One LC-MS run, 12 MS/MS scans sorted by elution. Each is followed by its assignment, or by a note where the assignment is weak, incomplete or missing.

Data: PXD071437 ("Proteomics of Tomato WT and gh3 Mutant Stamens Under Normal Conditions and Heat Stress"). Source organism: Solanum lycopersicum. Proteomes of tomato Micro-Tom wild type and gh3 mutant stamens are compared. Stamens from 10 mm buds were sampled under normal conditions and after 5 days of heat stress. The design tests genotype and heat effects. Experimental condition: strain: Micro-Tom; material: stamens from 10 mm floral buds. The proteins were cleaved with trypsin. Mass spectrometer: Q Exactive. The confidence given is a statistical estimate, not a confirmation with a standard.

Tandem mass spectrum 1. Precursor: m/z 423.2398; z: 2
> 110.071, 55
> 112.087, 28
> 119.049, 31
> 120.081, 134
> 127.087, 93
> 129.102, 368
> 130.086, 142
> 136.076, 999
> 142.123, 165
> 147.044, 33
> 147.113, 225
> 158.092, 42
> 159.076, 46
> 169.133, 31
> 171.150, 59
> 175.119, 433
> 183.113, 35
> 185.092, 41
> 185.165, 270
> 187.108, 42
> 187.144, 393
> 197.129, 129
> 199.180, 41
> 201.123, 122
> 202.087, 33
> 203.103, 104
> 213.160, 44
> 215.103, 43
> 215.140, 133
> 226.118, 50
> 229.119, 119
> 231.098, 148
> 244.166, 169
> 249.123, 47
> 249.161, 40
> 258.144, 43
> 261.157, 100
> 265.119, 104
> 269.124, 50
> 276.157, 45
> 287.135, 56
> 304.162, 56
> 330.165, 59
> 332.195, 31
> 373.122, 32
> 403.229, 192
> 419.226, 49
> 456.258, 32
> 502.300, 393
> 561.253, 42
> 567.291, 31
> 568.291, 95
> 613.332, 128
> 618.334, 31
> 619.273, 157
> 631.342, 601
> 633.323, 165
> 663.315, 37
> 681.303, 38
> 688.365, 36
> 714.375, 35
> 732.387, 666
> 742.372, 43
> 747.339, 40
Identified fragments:
y1	175.12
y2	304.16
y3	403.23
y4	502.30
y5	631.34
y6	732.39
b2	215.14
y1-NH3	158.09
y2-NH3	287.14
y5-H2O	613.33
y6-H2O	714.38
b2-H2O	197.13
a2	187.14
internal TEV	330.17
immonium R-NH3	112.09
Possible sequences: {"ITEVVER": "highly likely, 90%", "LTEVVER": "less likely, 5%"}
Molecular formula: C36H64N10O13
Neutral mass: 844.465 Da

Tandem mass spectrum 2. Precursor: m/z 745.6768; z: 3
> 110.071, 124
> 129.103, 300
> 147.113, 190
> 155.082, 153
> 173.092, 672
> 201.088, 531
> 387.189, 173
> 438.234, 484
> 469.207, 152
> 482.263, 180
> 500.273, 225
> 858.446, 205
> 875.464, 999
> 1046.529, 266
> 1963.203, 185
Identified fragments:
y1	147.11
y7	875.46
y7++	438.23
y9	1046.53
b2	201.09
y1-H2O	129.10
y7-NH3	858.45
a2	173.09
internal KEE	387.19
internal NPQE	469.21
Possible sequences: {"AESGKEEGSGEQGNPQENFIK": "about even, 60%"}
Neutral mass: 2234.009 Da

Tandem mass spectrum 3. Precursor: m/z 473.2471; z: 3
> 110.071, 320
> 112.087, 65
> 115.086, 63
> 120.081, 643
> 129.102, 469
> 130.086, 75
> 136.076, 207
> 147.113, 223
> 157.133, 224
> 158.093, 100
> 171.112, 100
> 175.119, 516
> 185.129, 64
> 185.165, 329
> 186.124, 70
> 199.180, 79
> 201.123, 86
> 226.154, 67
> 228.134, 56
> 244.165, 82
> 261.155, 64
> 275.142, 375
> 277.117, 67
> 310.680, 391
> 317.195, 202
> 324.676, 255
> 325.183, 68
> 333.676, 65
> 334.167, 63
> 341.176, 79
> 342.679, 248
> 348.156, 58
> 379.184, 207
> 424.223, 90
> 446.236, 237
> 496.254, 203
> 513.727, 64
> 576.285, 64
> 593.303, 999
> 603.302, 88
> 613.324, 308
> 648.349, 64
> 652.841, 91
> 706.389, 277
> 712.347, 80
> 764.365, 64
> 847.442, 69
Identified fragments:
y1	175.12
y3	317.20
y4	446.24
y5	593.30
y6	706.39
b6	712.35
y1-NH3	158.09
b6-CH4SO	648.35
internal FE	277.12
internal FEA	348.16
immonium H	110.07
immonium R-NH3	112.09
immonium F	120.08
Possible sequences: {"HKAEM(+15.99)VIFEAAR": "highly likely, 90%"}
Molecular formula: C62H100N18O18S
Source protein: Protein kinase domain-containing protein (A0A3Q7EUR6)
Neutral mass: 1416.719 Da

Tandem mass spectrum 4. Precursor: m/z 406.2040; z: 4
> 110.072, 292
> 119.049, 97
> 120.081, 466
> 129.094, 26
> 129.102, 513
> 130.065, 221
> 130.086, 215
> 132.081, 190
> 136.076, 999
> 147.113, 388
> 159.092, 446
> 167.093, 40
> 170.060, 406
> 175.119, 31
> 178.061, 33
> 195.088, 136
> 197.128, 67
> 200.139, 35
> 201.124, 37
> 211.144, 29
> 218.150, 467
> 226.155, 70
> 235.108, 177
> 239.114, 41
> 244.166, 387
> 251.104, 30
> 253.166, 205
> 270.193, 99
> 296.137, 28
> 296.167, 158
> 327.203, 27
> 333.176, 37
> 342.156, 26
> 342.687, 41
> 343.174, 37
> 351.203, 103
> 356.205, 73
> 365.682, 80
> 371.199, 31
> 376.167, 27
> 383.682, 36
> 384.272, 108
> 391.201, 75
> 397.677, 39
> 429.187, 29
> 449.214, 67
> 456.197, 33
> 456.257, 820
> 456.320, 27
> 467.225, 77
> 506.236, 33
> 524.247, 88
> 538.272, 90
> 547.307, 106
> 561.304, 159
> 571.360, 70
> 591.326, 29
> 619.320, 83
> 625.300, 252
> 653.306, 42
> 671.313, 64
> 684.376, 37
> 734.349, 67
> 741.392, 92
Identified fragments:
y1	147.11
y2	218.15
y3	333.18
y3++	167.09
y5	547.31
y6	684.38
y6++	342.69
y7	741.39
y7++	371.20
b2	270.19
b4	456.26
b5	619.32
b6	734.35
y1-H2O	129.10
y1-NH3	130.09
y2-H2O	200.14
y2-NH3	201.12
b2-NH3	253.17
a5	591.33
internal GH	195.09
internal HT	239.11
internal GHT	296.14
internal FGH	342.16
internal RAD	343.17
internal HTLD	467.23
internal RADY	506.24
immonium H	110.07
immonium F	120.08
immonium Y	136.08
Possible sequences: {"LRADYDFGHTLDAK": "almost certain, 99%"}
Molecular formula: C72H108N20O23
Source protein: Protein disulfide-isomerase (A0A3Q7GX88)
Neutral mass: 1620.787 Da

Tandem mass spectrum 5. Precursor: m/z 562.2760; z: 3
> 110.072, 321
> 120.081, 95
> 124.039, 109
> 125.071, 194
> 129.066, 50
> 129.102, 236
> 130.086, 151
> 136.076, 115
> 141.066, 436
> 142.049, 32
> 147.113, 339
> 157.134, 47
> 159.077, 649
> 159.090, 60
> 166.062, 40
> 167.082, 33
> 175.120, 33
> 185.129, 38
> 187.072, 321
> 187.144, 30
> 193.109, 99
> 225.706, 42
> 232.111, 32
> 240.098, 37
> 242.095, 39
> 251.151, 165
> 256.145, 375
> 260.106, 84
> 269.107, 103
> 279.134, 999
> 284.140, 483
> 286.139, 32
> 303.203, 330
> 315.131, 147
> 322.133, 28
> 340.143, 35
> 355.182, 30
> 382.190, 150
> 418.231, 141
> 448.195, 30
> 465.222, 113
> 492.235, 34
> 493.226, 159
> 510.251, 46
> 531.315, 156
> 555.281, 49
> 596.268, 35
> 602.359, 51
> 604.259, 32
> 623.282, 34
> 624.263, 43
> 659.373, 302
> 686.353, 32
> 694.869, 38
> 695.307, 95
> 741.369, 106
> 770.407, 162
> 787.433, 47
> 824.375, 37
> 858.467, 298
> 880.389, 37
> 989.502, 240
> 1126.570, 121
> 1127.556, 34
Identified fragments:
y1	147.11
y3	303.20
y4	418.23
y5	531.32
y7	659.37
y8	787.43
y9	858.47
y10	989.50
y11	1126.57
b2	187.07
b3	315.13
y1-H2O	129.10
y1-NH3	130.09
y8-NH3	770.41
y11-NH3++	555.28
y14-NH3++	741.37
b8-H2O	880.39
a2	159.08
internal GA	129.07
internal AI-CO	157.13
internal AI	185.13
internal QM-CO	232.11
internal IH	251.15
internal QM	260.11
internal HM	269.11
internal IDG	286.14
internal HMA	340.14
internal MIH	382.19
internal QMIH	510.25
immonium H	110.07
Possible sequences: {"GEQMIHMAQGAIDGVK": "almost certain, 99%"}
Molecular formula: C70H117N21O23S2
Source protein: Uncharacterized protein (LOC101263613, A0A3Q7GLZ3)
Neutral mass: 1683.806 Da

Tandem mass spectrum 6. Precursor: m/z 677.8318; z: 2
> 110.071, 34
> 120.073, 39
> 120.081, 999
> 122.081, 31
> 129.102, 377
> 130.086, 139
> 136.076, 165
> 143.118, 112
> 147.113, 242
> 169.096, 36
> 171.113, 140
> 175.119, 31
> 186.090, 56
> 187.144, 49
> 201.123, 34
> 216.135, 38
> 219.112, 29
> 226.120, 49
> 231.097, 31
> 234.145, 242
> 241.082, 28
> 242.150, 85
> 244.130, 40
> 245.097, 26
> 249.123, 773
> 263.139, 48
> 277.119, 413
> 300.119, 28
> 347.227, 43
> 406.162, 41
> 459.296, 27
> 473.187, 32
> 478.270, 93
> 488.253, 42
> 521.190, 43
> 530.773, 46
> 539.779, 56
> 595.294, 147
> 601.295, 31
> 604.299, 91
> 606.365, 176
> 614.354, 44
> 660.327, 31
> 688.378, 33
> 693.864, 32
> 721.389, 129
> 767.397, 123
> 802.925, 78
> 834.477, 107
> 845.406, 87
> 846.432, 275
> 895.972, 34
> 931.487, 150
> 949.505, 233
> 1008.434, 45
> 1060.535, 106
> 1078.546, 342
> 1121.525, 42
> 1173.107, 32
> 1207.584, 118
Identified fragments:
y1	147.11
y2	234.15
y3	347.23
y4	478.27
y5	606.37
y6	721.39
y7	834.48
y8	949.51
y9	1078.55
y9++	539.78
y10	1207.58
y10++	604.30
b2	277.12
b3	406.16
b4	521.19
b8	1008.43
b9	1121.53
y1-H2O	129.10
y1-NH3	130.09
y2-H2O	216.14
y8-H2O	931.49
y9-H2O	1060.54
y9-H2O++	530.77
y10-H2O++	595.29
a2	249.12
internal LS	201.12
internal DK	244.13
internal EDLD	473.19
internal LDKM	488.25
immonium F	120.08
Possible sequences: {"FEEDLDKMLSK": "almost certain, 99%"}
Molecular formula: C59H95N13O21S
Source protein: Formate dehydrogenase, mitochondrial (fdh, Q5NE18)
Neutral mass: 1353.649 Da

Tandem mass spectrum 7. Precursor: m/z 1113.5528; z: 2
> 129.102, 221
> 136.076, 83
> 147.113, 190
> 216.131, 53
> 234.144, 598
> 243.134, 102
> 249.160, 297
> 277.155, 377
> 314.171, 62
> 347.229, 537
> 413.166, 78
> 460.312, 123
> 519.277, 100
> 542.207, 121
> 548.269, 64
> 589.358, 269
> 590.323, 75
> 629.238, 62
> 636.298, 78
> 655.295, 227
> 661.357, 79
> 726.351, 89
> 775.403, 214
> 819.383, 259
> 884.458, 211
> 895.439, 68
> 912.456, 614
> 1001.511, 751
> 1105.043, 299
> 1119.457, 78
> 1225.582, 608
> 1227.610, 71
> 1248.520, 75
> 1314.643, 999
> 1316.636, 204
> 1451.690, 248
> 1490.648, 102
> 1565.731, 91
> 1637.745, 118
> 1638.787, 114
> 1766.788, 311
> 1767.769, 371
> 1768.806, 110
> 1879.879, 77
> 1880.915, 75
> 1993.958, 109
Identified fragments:
y1	147.11
y2	234.14
y3	347.23
y4	460.31
y5	589.36
y9	1001.51
y12	1314.64
y14	1565.73
b2	277.16
b4	519.28
b5	590.32
b6	661.36
b7	775.40
b8	912.46
b11	1225.58
b13	1451.69
b13++	726.35
b15	1637.75
b15++	819.38
b16	1766.79
b17	1879.88
y1-H2O	129.10
y2-H2O	216.13
b8-NH3	895.44
a2	249.16
a8	884.46
parent-NH3++	1105.04
internal IE	243.13
internal IEA	314.17
internal DPEA	413.17
internal PEADE	542.21
internal PEADEI	655.30
immonium Y	136.08
Possible sequences: {"YIIEAANHPTDPEADEILSK": "almost certain, 99%"}
Molecular formula: C98H152N24O35
Neutral mass: 2225.091 Da

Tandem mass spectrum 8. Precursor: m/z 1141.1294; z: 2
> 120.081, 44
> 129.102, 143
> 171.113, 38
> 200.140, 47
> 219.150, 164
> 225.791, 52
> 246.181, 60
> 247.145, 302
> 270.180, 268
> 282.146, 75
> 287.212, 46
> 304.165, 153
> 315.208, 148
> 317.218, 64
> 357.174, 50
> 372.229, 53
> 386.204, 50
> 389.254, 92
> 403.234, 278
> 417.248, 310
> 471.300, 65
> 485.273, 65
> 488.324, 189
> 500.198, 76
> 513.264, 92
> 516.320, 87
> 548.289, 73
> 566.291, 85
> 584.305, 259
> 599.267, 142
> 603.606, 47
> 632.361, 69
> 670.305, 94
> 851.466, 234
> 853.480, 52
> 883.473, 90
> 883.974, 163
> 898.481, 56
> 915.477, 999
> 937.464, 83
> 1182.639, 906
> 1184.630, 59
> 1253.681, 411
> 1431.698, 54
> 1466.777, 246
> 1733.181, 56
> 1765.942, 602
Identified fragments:
y2	246.18
y3	317.22
y6	632.36
y9	915.48
y12	1182.64
y13	1253.68
y16	1466.78
y19	1765.94
y19++	883.47
b2	247.15
b4	403.23
b5	516.32
a2	219.15
a5	488.32
internal GL	171.11
internal AK	200.14
internal VGL	270.18
internal FVG	304.17
internal FVGL	417.25
internal PADSE	500.20
internal PTTGGV	513.26
internal PADSEV	599.27
immonium F	120.08
y19++ iso1	883.97
Possible sequences: {"VFVGLPTTGGVAPAVPADSEVAKV": "highly likely, 90%"}
Molecular formula: C104H169N25O32
Source protein: Phosphorus transporter (LOC101258422, K4BDP2)
Neutral mass: 2280.244 Da

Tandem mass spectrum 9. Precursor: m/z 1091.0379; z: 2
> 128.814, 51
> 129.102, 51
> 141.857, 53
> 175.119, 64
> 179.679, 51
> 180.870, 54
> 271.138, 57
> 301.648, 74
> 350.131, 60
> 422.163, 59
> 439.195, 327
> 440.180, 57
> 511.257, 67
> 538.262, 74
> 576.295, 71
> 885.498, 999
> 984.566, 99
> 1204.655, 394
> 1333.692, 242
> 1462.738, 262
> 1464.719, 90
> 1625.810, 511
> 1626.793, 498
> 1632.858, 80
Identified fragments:
y1	175.12
y5	576.30
y8	885.50
y9	984.57
y11	1204.66
y12	1333.69
y13	1462.74
y14	1625.81
b5-H2O	439.20
b5-NH3	440.18
b6-H2O	538.26
internal VGN	271.14
Possible sequences: {"EVGNGVYEEGYVPVIC(+57.02)GLAR": "highly likely, 90%"}
Molecular formula: C96H149N25O31S
Source protein: 2-isopropylmalate synthase (LOC101245066, K4C627)
Neutral mass: 2180.061 Da

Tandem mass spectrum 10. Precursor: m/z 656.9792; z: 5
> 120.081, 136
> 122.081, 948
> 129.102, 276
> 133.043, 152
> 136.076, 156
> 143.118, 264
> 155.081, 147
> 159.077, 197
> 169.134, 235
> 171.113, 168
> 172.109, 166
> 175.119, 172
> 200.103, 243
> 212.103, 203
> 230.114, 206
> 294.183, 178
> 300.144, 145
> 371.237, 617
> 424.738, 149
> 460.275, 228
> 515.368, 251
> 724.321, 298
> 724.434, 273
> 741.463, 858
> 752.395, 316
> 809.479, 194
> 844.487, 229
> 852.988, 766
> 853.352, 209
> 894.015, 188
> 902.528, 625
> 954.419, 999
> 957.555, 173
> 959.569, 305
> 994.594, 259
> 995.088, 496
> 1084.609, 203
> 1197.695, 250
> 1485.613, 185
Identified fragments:
y1	175.12
y4	515.37
y6	741.46
y6++	371.24
y9	1084.61
y10	1197.70
y12++	724.43
y14++	809.48
y15++	852.99
y16++	902.53
y18++	994.59
b2	200.10
y15-NH3++	844.49
y16-NH3++	894.02
b7-NH3	752.40
b8-H2O++	424.74
a2	172.11
internal VA-CO	143.12
internal AS	159.08
internal VA	171.11
internal NP	212.10
internal QT	230.11
y18++ iso1	995.09
Possible sequences: {"QAIVDKNPVVASAALVSGIHLLQTNPEIVKR": "highly likely, 90%"}
Molecular formula: C146H250N42O43
Source protein: Protein kinase domain-containing protein (A0A3Q7EUR6)
Neutral mass: 3279.860 Da

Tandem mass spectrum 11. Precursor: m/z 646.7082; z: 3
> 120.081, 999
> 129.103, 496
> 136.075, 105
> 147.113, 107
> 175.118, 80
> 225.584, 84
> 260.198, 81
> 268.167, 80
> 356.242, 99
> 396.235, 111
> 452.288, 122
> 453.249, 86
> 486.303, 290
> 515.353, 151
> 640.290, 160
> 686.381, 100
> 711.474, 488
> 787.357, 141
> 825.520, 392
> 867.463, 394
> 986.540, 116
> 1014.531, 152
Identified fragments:
y1	147.11
y2	260.20
y5	515.35
y7	711.47
y7++	356.24
y8	825.52
b8	867.46
b9	1014.53
y1-H2O	129.10
b5-H2O++	268.17
internal PVAAL	452.29
immonium F	120.08
Possible sequences: {"KVPDLAENFVNPVAALLK": "highly likely, 90%"}
Molecular formula: C90H148N22O25
Source protein: AP-1 complex subunit gamma (A0A3Q7G3B6)
Neutral mass: 1937.103 Da

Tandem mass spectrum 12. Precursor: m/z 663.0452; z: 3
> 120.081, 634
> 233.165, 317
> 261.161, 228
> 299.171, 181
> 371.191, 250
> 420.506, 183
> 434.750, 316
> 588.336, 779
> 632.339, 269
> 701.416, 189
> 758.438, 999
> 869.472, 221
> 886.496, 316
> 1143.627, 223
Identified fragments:
y6	588.34
y7	701.42
y8	758.44
y9	886.50
y12	1143.63
b2	261.16
b6	632.34
y9-NH3	869.47
y9-H2O++	434.75
a2	233.17
internal GIQ	299.17
internal LGAE	371.19
immonium F	120.08
Possible sequences: {"LFASNVLVSGIQGLGAEIAK": "highly likely, 90%"}
Molecular formula: C90H151N23O27
Source protein: E1 ubiquitin-activating enzyme (LOC101245462, A0A3Q7GMH0)
Neutral mass: 1986.114 Da